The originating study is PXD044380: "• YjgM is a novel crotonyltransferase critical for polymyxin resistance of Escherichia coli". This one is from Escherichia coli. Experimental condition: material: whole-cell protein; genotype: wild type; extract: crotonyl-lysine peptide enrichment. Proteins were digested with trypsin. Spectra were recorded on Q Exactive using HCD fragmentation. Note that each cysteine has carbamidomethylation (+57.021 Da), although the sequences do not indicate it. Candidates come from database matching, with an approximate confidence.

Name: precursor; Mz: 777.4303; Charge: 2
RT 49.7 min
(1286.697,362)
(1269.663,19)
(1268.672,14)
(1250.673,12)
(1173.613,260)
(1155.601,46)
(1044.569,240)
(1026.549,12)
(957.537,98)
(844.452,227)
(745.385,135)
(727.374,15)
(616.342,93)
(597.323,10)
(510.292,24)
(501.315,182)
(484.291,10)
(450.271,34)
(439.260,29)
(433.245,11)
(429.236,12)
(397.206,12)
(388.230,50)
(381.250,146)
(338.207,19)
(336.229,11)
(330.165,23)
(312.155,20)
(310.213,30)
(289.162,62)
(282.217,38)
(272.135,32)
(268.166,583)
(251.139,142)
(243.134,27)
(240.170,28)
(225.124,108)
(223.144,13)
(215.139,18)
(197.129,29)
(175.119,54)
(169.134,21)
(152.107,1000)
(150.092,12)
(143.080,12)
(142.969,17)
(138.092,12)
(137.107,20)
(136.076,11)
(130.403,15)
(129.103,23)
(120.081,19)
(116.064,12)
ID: AK(+68.03)LESLVEDLVNR - 99%
Modifications: crotonylation on K2
Chemical formula: C68H116N18O23
Theoretical neutral mass: 1552.8461 Da
Precursor error: -0.0 ppm
Matched intensity: 69%
Taxon: Escherichia coli
Residues the ladder does not order: A1-K2
Fragment annotation:
175.12	y1
215.14	internal LE-28
225.12	internal LE-18
240.17	a2
243.13	internal LE
251.14	b2-17
268.17	b2
272.14	y2-17
282.22	internal K(+68.03)L-28
289.16	y2
310.21	internal K(+68.03)L
312.16	internal LES-18
330.17	internal LES
381.25	b3
388.23	y3
429.24	internal ESLV
484.29	y4-17
501.32	y4
510.29	b4
597.32	b5
616.34	y5
727.37	y6-18
745.39	y6
844.45	y7
957.54	y8
1044.57	y9
1155.60	y10-18
1173.61	y10
1269.66	y11-17
1286.70	y11